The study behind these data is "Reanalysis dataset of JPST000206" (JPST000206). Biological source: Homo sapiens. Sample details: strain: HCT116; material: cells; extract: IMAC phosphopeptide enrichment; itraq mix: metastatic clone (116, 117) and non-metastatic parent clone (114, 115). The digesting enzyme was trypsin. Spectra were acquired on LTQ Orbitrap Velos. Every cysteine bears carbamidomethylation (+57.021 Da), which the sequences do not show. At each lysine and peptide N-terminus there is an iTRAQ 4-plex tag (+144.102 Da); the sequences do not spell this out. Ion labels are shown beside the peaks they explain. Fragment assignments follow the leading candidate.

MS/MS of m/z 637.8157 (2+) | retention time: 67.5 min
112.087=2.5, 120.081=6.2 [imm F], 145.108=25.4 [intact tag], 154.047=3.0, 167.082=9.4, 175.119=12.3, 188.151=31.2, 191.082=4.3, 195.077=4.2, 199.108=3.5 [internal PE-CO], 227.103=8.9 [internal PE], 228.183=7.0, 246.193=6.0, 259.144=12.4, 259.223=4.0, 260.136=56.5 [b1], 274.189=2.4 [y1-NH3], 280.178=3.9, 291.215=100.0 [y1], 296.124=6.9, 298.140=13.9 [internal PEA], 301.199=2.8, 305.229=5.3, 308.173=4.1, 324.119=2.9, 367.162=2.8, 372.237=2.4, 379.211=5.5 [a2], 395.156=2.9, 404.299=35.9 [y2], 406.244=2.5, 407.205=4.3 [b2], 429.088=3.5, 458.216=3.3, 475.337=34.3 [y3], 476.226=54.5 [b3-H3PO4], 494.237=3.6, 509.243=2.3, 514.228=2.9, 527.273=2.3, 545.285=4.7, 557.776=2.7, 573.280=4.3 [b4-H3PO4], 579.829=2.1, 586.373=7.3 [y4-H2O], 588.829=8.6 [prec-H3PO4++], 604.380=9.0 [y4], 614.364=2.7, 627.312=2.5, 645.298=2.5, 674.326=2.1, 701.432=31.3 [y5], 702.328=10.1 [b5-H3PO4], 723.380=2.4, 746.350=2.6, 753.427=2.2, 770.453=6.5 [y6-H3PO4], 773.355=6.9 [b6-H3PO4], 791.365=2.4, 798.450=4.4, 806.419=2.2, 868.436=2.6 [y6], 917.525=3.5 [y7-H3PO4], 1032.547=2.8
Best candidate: DFS[Phospho]PEALK
Match confidence: secure, 99%
Lower-ranked matches: nothing close
Modified residues: phosphorylation on S3; Theoretical neutral mass: 1273.6199 Da; Precursor mass error: -2.4 ppm; Matched intensity: 70%; Bond coverage: 7 of 7; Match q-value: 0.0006; Source protein: Eukaryotic translation initiation factor 3 subunit H (EIF3H, O15372); Protein positions: 181-188; Protein's organism: Homo sapiens; Neutral mass: 1273.617 Da; Stretches of unproven order: none